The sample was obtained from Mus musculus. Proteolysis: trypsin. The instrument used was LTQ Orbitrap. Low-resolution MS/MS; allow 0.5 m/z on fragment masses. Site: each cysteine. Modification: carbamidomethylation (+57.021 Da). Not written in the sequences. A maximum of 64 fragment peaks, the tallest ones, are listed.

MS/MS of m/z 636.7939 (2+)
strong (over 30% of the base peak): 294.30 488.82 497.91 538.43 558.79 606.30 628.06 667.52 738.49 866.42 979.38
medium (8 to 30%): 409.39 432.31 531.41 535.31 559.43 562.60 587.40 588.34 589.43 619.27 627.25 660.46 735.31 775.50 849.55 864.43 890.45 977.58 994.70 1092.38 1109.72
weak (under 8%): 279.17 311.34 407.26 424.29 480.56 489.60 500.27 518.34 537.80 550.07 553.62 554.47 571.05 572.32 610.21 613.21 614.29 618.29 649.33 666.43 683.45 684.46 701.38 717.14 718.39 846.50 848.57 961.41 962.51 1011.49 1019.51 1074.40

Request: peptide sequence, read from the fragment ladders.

The precursor at m/z 636.7939, charge 2+, has a neutral mass of 1271.573 Da.

y-ion ladder, read starting at the C-terminus, from H2O plus a proton (19.018):
y2 294.30: +275.28 = maybe C(+57.02) + D, or F + K/Q, or K/Q + M(+15.99); order not shown
y3 409.39: +115.09 = D
y4 538.43: +129.04 = E
y5 667.52: +129.09 = E
y6 738.49: +70.97 = A
y7 866.42: +127.93 = K/Q
y8 994.70: +128.28 = K/Q
y9 1109.72: +115.02 = D
From the final y ion to the full peptide (MH+): 162.86 = Y

From a start of one proton (1.007), the b ions read from the N-terminal end:
b2 279.17: +278.16 = maybe D + Y, or F + M, or M + M(+15.99); order not shown
b3 407.26: +128.09 = K/Q
b4 535.31: +128.05 = K/Q
b5 606.30: +70.99 = A
b6 735.31: +129.01 = E
b7 864.43: +129.12 = E
b8 979.38: +114.95 = D
b9 1092.38: +113.00 = L/I
From the final b ion to the whole peptide (MH+ minus water): 162.19 = an unassigned stretch

What the steps support is YD(K/Q)(K/Q)AEEDL<gap 162.19>; they leave the rest open. L stands for leucine or isoleucine, which have the same mass.

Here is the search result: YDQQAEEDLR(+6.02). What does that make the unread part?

Gap 162.19 -> R(+6.02) (162.121)
Calculated mass 1271.573 Da; observed 1271.573 Da.

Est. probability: 99%
Assignments:
b2+ 279.17
y2+ 294.30
b3+ 407.26
y3+ 409.39
y8++ 497.91
b4-NH3+ 518.34
b4+ 535.31
y4+ 538.43
b5+ 606.30
precursor-H2O++ 628.06
y5-H2O+ 649.33
y5+ 667.52
b6-NH3+ 718.39
b6+ 735.31
y6+ 738.49
b7-H2O+ 846.50
y7-H2O+ 848.57
y7-NH3+ 849.55
b7+ 864.43
y7+ 866.42
b8-H2O+ 961.41
y8-NH3+ 977.58
b8+ 979.38
y8+ 994.70
b9-H2O+ 1074.40
b9+ 1092.38
y9+ 1109.72